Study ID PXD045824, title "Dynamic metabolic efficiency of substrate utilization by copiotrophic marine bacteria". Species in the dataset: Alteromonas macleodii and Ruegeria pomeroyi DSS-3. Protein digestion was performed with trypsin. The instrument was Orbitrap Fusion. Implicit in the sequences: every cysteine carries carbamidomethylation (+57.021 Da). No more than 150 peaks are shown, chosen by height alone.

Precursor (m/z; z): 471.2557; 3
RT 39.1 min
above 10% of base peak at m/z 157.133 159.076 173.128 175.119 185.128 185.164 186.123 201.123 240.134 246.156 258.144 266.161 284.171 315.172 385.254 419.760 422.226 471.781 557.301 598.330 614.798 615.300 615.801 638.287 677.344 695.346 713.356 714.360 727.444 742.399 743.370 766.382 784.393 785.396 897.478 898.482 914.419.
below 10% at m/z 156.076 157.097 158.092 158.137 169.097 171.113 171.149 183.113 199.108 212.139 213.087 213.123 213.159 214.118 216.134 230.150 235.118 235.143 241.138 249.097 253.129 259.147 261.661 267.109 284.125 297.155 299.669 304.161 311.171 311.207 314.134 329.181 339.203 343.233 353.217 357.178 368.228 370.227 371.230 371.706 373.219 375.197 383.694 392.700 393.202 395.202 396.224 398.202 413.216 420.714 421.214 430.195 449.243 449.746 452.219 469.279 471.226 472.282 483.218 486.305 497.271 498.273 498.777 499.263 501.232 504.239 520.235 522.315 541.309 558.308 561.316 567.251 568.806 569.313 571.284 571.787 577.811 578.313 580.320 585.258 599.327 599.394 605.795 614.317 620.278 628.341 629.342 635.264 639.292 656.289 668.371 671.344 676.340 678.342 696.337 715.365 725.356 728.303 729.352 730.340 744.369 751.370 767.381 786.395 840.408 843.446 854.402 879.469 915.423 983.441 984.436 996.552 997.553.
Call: TGVGTVIADGKEHK [0.99]
Mods: none; Monoisotopic mass: 1410.7467 Da; Intensity explained: 52%; Backbone bonds with an ion: 10 of 13; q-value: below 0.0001; Stretches of unproven order: T1-G2, G4-T5, H13-K14
Peaks accounted for:
157.097,GV internal
157.133,IA-28 internal
158.137,IA-28 internal iso1
159.076,b2
173.128,TV-28 internal
183.113,TV-18 internal
185.128,IA internal
185.164,VI-28 internal
186.123,GK internal
201.123,TV internal
213.159,VI internal
214.118,GVG internal
230.150,a3
240.134,b3-18
241.138,b3-18 iso1
249.097,EH-18 internal
258.144,b3
259.147,b3 iso1
266.161,y2-18
267.109,EH internal
284.171,y2
297.155,b4-18
299.669,y5^2
357.178,y6^2
371.230,GTVI internal
383.694,y7-18^2
392.700,y7^2
393.202,y7^2 iso1
395.202,y3-18
398.202,b5-18
413.216,y3
430.195,DGKE internal
449.243,y8^2
449.746,y8^2 iso1
497.271,b6-18
498.273,b6-18 iso1
498.777,y9^2
541.309,y4
568.806,y11-18^2
569.313,y11-18^2 iso1
577.811,y11^2
578.313,y11^2 iso1
580.320,y5-18
598.330,y5
695.346,y6-18
696.337,y6-17
713.356,y6
714.360,y6 iso1
715.365,y6 iso2
766.382,y7-18
767.381,y7-18 iso1
784.393,y7
785.396,y7 iso1
786.395,y7 iso2
879.469,y8-18
897.478,y8
898.482,y8 iso1
996.552,y9
997.553,y9 iso1
Probable second peptide in the scan: TPDAPEGVR [z=2] - y1 175.119, b2 199.108, b3 314.134, y5 557.301, y6 628.341, y7 743.370